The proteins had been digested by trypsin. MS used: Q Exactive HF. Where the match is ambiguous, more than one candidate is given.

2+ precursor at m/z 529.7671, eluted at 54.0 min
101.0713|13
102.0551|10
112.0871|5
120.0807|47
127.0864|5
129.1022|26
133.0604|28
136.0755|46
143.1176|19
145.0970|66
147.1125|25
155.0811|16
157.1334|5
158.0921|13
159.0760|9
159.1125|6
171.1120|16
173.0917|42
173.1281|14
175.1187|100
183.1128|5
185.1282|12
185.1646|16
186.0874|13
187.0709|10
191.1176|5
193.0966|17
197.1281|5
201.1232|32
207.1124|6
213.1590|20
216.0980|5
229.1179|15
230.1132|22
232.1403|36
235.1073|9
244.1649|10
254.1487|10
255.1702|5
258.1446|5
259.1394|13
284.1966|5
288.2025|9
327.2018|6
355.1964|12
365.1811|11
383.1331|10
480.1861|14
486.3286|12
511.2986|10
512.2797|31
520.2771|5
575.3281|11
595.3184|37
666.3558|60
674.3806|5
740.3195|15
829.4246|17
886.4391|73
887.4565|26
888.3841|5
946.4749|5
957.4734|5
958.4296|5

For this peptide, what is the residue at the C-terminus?
R, that is, arginine.

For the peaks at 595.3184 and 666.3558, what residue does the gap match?
Observed 71.0374, residue mass 71.0371, matched to alanine (A).

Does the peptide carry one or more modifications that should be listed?
Nope.

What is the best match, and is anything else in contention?
TAGYAGSYLR (confidence 99%)

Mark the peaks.
y1+ 175.1187, y2+ 288.2025, y5+ 595.3184, y6+ 666.3558, y7+ 829.4246, y8+ 886.4391, y9+ 957.4734, b2+ 173.0917, b3+ 230.1132, y1-NH3+ 158.0921, b2-H2O+ 155.0811, a2+ 145.0970, YA-CO internal 207.1124, AGS internal 216.0980, YA internal 235.1073, immonium R-NH3 112.0871, immonium Y 136.0755

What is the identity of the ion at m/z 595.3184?
That peak, m/z 595.3184, is y5+: the last 5 residues (GSYLR), charge 1+.

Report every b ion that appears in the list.
b2 and b3.

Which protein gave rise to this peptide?
Inactive pancreatic lipase-related protein 1 (Pnliprp1, A0A2B4SNE4), residues 214 to 223.